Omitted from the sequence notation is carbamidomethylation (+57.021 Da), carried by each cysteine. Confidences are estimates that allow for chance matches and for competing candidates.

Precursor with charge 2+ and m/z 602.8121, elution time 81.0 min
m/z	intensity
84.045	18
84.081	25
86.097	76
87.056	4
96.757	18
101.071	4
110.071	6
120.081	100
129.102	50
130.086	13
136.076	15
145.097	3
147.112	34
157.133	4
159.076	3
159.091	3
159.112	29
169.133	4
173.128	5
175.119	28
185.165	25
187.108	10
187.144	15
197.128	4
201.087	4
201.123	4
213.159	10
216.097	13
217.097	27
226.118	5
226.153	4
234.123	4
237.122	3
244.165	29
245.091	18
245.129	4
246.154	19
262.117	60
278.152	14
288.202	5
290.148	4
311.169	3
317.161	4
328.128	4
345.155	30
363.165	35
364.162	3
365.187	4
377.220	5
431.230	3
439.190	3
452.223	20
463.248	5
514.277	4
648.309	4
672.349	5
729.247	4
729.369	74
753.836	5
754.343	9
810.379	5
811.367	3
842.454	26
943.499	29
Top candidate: FNTLGASHVMK (0.99)
Mods: none; Calculated monoisotopic mass: 1203.6070 Da; Error: +2.2 ppm; Intensity explained: 64%; Backbone bonds with an ion: 8 of 10; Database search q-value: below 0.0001; Stretches of unproven order: F1-N2, A6-S7
Peak assignments: 84.081 (imm. K-NH3), 86.097 (imm. L/I), 87.056 (imm. N), 110.071 (imm. H), 120.081 (imm. F), 129.102 (y1-H2O), 130.086 (y1-NH3), 147.112 (y1), 159.076 (AS internal), 216.097 (NT internal), 234.123 (a2), 245.091 (b2-NH3), 262.117 (b2), 278.152 (y2), 345.155 (b3-H2O), 363.165 (b3), 365.187 (y7²⁺), 377.220 (y3), 463.248 (y9-H2O²⁺), 514.277 (y4), 672.349 (y6), 729.369 (y7), 810.379 (b8-H2O), 811.367 (b8-NH3), 842.454 (y8), 943.499 (y9)

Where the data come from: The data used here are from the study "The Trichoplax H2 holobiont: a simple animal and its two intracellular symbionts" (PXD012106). Organism: Trichoplax sp. H2. Metaproteomics of whole Trichoplax H2 animals hosting two intracellular bacterial symbionts. Pooled samples of 10 or 30 individuals were analysed to characterise symbiont physiology. No experimental contrast between conditions is designed. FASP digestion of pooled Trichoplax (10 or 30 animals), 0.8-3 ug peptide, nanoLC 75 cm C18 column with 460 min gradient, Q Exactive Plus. Recorded for this sample: material: whole animals. The protein sample was treated with trypsin for digestion. The fragmentation method was HCD.